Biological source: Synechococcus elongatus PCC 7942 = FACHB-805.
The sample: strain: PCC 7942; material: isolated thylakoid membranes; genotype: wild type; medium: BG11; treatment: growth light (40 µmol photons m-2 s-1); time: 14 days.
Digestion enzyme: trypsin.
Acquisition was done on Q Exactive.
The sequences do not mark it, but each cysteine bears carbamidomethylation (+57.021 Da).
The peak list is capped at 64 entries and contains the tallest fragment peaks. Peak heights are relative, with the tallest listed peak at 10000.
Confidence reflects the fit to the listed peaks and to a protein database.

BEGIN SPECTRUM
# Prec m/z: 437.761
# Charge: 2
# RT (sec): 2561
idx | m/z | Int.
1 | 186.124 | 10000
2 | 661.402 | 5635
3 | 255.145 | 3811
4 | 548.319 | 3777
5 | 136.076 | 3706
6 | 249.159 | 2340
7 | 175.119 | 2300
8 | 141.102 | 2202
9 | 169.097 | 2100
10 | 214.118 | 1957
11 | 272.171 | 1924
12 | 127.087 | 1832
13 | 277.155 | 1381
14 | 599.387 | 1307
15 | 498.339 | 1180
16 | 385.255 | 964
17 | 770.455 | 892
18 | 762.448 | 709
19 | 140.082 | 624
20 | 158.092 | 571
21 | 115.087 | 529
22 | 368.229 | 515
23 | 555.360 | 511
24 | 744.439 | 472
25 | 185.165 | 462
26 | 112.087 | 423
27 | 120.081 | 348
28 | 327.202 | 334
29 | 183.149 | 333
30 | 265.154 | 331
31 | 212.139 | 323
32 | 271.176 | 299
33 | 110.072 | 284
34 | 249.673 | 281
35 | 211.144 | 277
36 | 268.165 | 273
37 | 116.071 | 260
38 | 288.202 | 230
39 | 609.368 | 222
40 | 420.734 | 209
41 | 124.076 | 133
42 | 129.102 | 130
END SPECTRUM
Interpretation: NVLYLPR
P(correct): 99%
Alternative assignments: nothing close
Modifications: none; Molecular formula: C41H67N11O10; Backbone bonds with an ion: 5 of 6; From protein: DUF3291 domain-containing protein (Synpcc7942_2103, Q31LD6); Position in protein: 13-19; Organism: Synechococcus elongatus; Order taken from the database: N1-V2
Peaks accounted for: 112.087 (imm R-NH3), 136.076 (imm Y), 158.092 (y1-NH3), 175.119 (y1), 183.149 (int LP-CO), 186.124 (a2), 211.144 (int LP), 214.118 (b2), 249.159 (int LY-CO), 255.145 (y2-NH3), 272.171 (y2), 277.155 (int LY), 327.202 (b3), 368.229 (y3-NH3), 385.255 (y3), 548.319 (y4), 661.402 (y5)